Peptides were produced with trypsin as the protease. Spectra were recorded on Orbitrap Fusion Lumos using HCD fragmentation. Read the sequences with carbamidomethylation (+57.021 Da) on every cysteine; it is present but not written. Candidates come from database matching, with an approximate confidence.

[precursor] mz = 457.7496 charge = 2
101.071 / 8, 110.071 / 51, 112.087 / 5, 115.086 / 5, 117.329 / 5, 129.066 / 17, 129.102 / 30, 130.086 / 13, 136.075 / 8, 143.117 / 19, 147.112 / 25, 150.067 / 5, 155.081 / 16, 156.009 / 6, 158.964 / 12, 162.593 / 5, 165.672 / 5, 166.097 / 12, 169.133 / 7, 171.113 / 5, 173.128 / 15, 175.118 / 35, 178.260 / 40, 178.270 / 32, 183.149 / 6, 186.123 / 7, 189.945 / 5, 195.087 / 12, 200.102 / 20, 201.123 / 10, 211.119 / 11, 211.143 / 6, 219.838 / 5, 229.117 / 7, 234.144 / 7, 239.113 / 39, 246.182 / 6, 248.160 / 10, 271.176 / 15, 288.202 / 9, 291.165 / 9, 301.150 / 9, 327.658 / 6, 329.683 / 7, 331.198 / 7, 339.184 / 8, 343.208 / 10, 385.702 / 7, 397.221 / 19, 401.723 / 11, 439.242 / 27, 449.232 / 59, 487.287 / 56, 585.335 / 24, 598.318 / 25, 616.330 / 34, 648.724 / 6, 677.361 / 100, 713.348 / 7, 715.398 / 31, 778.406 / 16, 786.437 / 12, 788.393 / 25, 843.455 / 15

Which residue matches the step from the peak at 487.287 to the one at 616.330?
The observed gap, 129.043, agrees with the residue mass of glutamate (E), 129.043.

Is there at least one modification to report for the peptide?
No, none to report.

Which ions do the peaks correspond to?
147.112  y1 +K
234.144  y2 +S
291.165  y3 +G
487.287  y5 +PV
616.330  y6 +E
715.398  y7 +V
786.437  y8 +A
843.455  y9 +G
129.066  b2 +AG
200.102  b3 +A
129.102  y1-H2O
130.086  y1-NH3
598.318  y6-H2O
101.071  a2
449.232  prec-NH3 2+

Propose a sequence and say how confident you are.
AGAVEPVGSK
Assignment confidence: 0.99

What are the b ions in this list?
b2 and b3.

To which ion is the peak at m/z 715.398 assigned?
That's y7 at m/z 715.398, in other words the last 7 residues (VEPVGSK), charge 1+.

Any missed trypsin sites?
There are none.